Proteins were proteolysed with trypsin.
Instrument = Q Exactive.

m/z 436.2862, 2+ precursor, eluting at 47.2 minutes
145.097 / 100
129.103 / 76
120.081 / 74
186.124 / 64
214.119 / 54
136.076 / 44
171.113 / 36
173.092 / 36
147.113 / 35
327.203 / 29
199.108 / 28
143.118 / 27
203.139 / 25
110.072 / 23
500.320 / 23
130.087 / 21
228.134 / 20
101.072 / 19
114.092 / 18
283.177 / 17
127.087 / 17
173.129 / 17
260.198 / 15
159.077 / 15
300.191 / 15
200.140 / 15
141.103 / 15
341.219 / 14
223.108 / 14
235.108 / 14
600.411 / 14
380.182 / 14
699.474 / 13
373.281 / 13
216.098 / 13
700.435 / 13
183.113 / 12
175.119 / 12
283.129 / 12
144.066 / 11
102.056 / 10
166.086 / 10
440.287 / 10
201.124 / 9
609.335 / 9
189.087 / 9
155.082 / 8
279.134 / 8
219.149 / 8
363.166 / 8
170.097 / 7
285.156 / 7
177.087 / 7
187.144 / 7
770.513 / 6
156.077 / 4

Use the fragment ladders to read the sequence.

Precursor m/z 436.2862, charge 2+, neutral mass 870.558 Da.

Series: y; read from: C-terminus; start: water plus a proton (19.018):
y1 147.113: +128.095 = K
y2 260.198: +113.085 = L/I
y3 373.281: +113.083 = L/I
y5 600.411: +227.130 = maybe A + R, or L/I + N, or Q + V; order not shown
y6 699.474: +99.063 = V
y7 770.513: +71.039 = A
Last y -> MH+ (whole peptide): 101.05 = T

These steps get as far as TAV{227.130}LLK, leaving the gaps open. L stands for leucine or isoleucine, which have the same mass.

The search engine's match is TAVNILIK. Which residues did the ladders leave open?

227.130: NI, 227.127 by calculation
Whole peptide: calculated 870.554 Da, measured 870.558.

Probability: 99%
Peak identities: a(2) 145.10, y(1)-H2O 129.10, b(2) 173.09, y(1) 147.11, internal VNI 327.20, y(1)-NH3 130.09, y(2) 260.20, internal NIL 341.22, y(5) 600.41, y(6) 699.47, y(3) 373.28, internal VNIL 440.29, b(2)-H2O 155.08, internal AVN 285.16, y(7) 770.51